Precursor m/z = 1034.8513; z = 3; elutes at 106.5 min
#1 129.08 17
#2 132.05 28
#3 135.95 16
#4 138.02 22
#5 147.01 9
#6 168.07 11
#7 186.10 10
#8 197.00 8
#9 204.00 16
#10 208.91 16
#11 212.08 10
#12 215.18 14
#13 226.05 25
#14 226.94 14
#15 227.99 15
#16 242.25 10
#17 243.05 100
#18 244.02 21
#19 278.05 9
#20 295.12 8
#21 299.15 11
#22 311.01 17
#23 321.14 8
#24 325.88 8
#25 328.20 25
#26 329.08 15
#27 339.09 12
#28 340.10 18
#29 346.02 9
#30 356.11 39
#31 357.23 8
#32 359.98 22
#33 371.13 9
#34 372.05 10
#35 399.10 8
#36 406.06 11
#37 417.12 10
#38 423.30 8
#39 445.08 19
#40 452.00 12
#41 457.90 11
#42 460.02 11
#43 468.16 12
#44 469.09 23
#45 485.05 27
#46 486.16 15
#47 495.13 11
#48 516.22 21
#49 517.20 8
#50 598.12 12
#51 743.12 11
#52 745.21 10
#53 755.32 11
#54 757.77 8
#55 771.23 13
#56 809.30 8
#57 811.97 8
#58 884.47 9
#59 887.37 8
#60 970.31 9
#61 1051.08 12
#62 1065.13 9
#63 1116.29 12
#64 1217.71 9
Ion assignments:
147.01 y_1 +K
346.02 y_3 +QA
445.08 y_4 +V
516.22 y_5 +A
243.05 b_2 +NQ
356.11 b_3 +L
887.37 b_15^2
226.05 b_2-NH3
339.09 b_3-NH3
468.16 b_4-NH3
328.20 a_3 or y_3-H2O
135.95 imm Y
357.23 b_3 M+1
517.20 y_5 M+1
Suggested sequence: NQLEIYNQPNQEGPFDVKETEIAVQAK
Confidence in the match: 0.90
Also possible: n/a
Explained intensity: 33%; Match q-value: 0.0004; From protein: Dystrophin (DMD, P11532); Protein positions: 2349-2375; Species: Homo sapiens

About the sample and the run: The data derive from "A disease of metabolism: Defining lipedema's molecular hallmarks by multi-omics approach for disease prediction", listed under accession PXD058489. The biological source of the sample is Homo sapiens. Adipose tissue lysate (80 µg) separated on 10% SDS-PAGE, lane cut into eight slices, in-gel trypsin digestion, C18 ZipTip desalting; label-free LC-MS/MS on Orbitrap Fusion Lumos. Experimental condition: run type: fraction series; material: subcutaneous adipose tissue; fraction: gel slice 1. The proteins had been digested by trypsin. Acquired on Orbitrap Fusion Lumos. Fragment tolerance: 0.5 m/z.